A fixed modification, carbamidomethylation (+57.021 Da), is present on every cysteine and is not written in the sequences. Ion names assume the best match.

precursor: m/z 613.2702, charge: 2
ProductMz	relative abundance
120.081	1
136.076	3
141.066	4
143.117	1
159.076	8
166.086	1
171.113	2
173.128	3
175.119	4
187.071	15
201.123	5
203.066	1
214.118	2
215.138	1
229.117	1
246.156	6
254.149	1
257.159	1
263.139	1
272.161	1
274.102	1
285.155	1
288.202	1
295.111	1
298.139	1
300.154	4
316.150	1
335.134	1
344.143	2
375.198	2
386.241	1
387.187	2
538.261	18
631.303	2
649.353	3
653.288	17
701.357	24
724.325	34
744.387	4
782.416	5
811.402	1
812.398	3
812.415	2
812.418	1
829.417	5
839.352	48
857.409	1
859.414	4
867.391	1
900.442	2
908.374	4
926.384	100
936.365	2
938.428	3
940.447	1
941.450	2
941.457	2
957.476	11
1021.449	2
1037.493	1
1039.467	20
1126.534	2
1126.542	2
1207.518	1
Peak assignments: y1 +R = 175.12; y2 +A = 246.16; y3 +E = 375.20; y4 +Y = 538.26; y5 +D = 653.29; y6 +A = 724.33; y7 +D = 839.35; y8 +S = 926.38; y9 +L = 1039.47; b2 +GE = 187.07; b3 +L = 300.15; b4 +S = 387.19; y8-H2O = 908.37; y9-H2O = 1021.45; a2 = 159.08; a3 = 272.16; int LS-CO = 173.13; int LS = 201.12; int SD = 203.07; int SDA = 274.10; int LSD-H2O = 298.14; int LSD = 316.15; imm Y = 136.08
Rank 1: GELSDADYEAR [99%]
Modified residues: none
Chemical formula: C50H76N14O22
Intensity explained: 73%
Cleavages seen: 9 of 10

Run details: The sample derives from Schaalia odontolytica. The proteins underwent trypsin digestion. The mass spectrometer used for acquisition was Orbitrap Fusion.